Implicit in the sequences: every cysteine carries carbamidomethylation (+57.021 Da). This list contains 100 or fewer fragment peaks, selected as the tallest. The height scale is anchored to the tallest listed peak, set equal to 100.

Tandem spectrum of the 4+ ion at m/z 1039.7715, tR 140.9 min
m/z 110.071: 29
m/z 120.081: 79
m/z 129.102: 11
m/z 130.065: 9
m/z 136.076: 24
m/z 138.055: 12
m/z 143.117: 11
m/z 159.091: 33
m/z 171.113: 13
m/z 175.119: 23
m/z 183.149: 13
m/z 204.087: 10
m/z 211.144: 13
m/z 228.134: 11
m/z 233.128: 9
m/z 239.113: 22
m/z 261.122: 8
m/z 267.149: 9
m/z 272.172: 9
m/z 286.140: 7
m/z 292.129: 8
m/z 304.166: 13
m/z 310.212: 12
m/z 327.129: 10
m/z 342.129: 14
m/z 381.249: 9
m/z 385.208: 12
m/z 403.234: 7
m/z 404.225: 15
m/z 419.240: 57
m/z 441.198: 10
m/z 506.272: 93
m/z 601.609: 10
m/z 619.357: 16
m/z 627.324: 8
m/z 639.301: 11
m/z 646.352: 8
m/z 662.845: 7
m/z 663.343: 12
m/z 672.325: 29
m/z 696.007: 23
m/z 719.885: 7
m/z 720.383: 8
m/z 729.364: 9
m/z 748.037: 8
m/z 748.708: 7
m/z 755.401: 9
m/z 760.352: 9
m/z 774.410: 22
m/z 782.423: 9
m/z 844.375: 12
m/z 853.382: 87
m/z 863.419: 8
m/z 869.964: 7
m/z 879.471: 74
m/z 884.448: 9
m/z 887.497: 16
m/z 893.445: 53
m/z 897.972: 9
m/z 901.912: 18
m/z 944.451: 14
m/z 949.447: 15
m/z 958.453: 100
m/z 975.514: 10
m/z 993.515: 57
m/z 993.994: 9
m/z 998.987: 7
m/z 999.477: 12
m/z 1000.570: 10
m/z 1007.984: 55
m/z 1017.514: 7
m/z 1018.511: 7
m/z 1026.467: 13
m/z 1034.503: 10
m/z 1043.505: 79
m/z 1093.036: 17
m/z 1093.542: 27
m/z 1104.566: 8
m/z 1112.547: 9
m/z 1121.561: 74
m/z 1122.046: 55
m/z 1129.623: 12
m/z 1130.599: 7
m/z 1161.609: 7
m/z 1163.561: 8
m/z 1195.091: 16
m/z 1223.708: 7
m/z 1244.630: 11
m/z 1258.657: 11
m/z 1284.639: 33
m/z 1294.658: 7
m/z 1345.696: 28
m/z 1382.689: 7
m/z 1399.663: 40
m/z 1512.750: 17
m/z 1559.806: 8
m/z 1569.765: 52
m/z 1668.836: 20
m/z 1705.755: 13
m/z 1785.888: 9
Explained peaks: y1 +R (175.119), y3 +PF (419.240), y4 +S (506.272), y5 +L (619.357), y6 +Y (782.423), y7 +P (879.471), y8 +N (993.515), y9 +Q (1121.561), y10 +Y (1284.639), y11 +D (1399.663), y12 +L (1512.750), y13 +G (1569.765), y14 +V (1668.836), y15^2+ +V (884.448), b2 +HT (239.113), b9 (1026.467), b13^2+ (760.352), b15 +GE (1705.755), b15^2+ (853.382), b16^2+ +P (901.912), b16^3+ (601.609), b17^2+ +L (958.453), b17^3+ (639.301), b18^2+ +V (1007.984), b18^3+ (672.325), b19^2+ +A (1043.505), b19^3+ (696.007), b20^2+ +V (1093.036), b21^3+ +G (748.037), b22^2+ +F (1195.091), b23^2+ +V (1244.630), y8-H2O (975.514), b15-H2O^2+ (844.375), b17-H2O^2+ (949.447), b18-H2O^2+ (998.987), b18-NH3^2+ (999.477), b19-H2O^2+ (1034.503), b21-H2O^2+ (1112.547), internal VA-CO (143.117), internal VA (171.113), internal PL-CO (183.149), internal PL (211.144), internal LN (228.134), internal PY-CO (233.128), internal PY (261.122), internal GLD (286.140), internal YQ (292.129), internal VGF (304.166), internal PLV (310.212), internal PLVA (381.249), internal VGLD (385.208), internal VGFV (403.234), imm(H) (110.071), imm(F) (120.081), imm(Y) (136.076), b20^2+ M+1 (1093.542)
Potential peptides:
1) HTYGGSFLYHLNEGEPLVAVGFVVGLDYQNPYLSPFR (0.99)
PTMs: none
Calculated mass: 4155.0531 Da
Residues whose order the peaks leave open: H1-T2, Y3-Y9, H10-E13, G14-E15, P35-F36

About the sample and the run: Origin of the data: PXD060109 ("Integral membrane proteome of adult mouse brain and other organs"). The sample is from Mus musculus. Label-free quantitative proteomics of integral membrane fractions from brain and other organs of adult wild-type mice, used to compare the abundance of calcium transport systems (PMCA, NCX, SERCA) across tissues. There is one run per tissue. Sample conditions: genotype: wild type; material: kidney; extract: integral membrane fraction (carbonate-extracted); time: adult. Proteins were subjected to digestion with trypsin.